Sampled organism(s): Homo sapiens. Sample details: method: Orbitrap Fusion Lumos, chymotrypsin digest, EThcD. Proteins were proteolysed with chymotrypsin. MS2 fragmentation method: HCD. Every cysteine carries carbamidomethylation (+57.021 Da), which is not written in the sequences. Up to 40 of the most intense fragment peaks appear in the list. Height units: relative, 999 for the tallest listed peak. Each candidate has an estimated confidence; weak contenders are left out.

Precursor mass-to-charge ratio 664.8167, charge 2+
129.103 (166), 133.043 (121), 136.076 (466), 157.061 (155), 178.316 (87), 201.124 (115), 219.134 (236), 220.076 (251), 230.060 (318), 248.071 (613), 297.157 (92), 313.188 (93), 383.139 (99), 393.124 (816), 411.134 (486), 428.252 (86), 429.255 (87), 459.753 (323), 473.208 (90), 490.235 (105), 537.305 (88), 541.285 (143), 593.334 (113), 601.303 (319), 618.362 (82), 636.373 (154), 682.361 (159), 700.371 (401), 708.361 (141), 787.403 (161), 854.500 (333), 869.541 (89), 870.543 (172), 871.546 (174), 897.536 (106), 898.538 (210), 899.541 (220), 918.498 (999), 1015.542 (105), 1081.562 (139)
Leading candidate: CSYPLDM[Oxidation]KVSL (0.99)
Formula: C57H93N13O19S2 | Precursor error: +2.7 ppm | Intensity explained: 73% | Bond coverage: 5 of 10 | Protein: Uromodulin (UMOD, P07911) | Position in protein: 425-435 | Organism: Homo sapiens | Measured neutral mass: 1327.619 Da | Stretches of unproven order: C1-S2, P4-L5, M7-V9, S10-L11
Interpreted peaks:
133.043  a1
136.076  imm(Y)
201.124  y2-H2O
219.134  y2
220.076  a2
230.060  b2-H2O
248.071  b2
383.139  a3
393.124  b3-H2O
411.134  b3
459.753  y8(2+)
473.208  int(PLDM[Oxidation])
490.235  int(DM[Oxidation]KV)
541.285  y9(2+)
593.334  y5
601.303  int(PLDM[Oxidation]K)
700.371  int(PLDM[Oxidation]KV)
708.361  y6
854.500  y8-CH4SO
918.498  y8
1081.562  y9